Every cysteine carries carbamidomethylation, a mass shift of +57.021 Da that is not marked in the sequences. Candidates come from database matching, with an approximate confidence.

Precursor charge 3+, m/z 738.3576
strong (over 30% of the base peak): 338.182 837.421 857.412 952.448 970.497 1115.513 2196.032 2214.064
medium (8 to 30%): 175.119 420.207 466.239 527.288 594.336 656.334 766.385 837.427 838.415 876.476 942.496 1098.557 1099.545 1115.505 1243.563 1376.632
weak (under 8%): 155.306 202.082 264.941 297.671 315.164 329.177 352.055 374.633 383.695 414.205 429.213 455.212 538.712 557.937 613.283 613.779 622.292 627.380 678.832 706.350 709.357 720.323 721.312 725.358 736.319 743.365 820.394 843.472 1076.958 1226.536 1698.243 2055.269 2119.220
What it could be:
#1 RQEIESNLQYDAGDKGAYR (0.99)
Mods: none
Formula: C93H145N29O34
Mass error: +0.0 ppm
Order not fixed by the main ion series: R1-E3, G16-A17
Fragment ions:
- 175.12: y_1
- 338.18: y_2
- 466.24: y_4
- 594.34: y_5
- 297.67: y_5++
- 709.36: y_6
- 766.39: y_7
- 383.70: y_7++
- 837.42: y_8
- 952.45: y_9
- 1115.51: y_10
- 1243.56: y_11
- 622.29: y_11++
- 678.83: y_12++
- 414.21: b_3
- 527.29: b_4
- 656.33: b_5
- 743.37: b_6
- 857.41: b_7
- 429.21: b_7++
- 970.50: b_8
- 1098.56: b_9
- 1376.63: b_11
- 820.39: y_8-NH3
- 1226.54: y_11-NH3
- 613.28: y_11-H2O++
- 613.78: y_11-NH3++
- 725.36: b_6-H2O
- 420.21: b_7-H2O++
- 942.50: a_8
- 202.08: int SN
- 315.16: int SNL

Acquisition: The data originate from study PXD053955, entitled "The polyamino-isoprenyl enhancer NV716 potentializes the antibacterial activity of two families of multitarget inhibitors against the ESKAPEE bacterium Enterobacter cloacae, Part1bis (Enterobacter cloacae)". Sample organism: Enterobacter cloacae. The sample: strain: ATCC 23355; material: cell lysate; extract: streptavidin enrichment of click-labelled proteins. The protease here was trypsin. Acquired on Q Exactive Plus. The software merged each recognised isotope cluster into one peak at charge 1.